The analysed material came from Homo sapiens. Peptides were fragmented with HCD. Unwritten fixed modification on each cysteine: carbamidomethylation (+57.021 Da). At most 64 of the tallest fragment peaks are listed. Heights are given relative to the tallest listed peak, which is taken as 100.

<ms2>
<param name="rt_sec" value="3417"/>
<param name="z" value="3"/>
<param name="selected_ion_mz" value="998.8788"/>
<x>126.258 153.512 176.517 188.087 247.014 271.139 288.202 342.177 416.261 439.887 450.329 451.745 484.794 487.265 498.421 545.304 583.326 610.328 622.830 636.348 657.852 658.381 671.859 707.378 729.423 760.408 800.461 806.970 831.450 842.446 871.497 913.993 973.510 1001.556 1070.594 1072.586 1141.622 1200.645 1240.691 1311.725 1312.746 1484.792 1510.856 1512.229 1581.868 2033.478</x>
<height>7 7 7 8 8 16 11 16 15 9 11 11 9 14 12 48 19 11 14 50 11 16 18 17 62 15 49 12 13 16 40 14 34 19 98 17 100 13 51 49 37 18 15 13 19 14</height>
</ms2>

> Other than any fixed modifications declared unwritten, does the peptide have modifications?
No, there is none to report.

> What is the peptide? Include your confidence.
  GHPVVAAQAAAVQAAAAQAAVAAQAAALEQLR 99%

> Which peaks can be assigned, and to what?
1141.622 is y11, 1070.594 is y10, 729.423 is y6, 1240.691 is y12, 636.348 is b14++, 800.461 is y7, 1311.725 is y13, 545.304 is y4, 871.497 is y8, 973.510 is b11, 1581.868 is y16, 671.859 is b15++, 1484.792 is b17, 707.378 is b16++, 1072.586 is b12, 842.446 is b19++, 342.177 is internal AAQA, 271.139 is internal AAQ, 658.381 is y5, 416.261 is y3, 760.408 is b8, 487.265 is b11++, 1200.645 is b13, 831.450 is b9, 451.745 is b10++, 288.202 is y2

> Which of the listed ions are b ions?
b8, b9, b10, b11, b12, b13, b14, b15, b16, b17 and b19.

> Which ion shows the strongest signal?
Peak m/z 1141.622 -> y11: the last 11 residues (AAQAAALEQLR), charge 1+.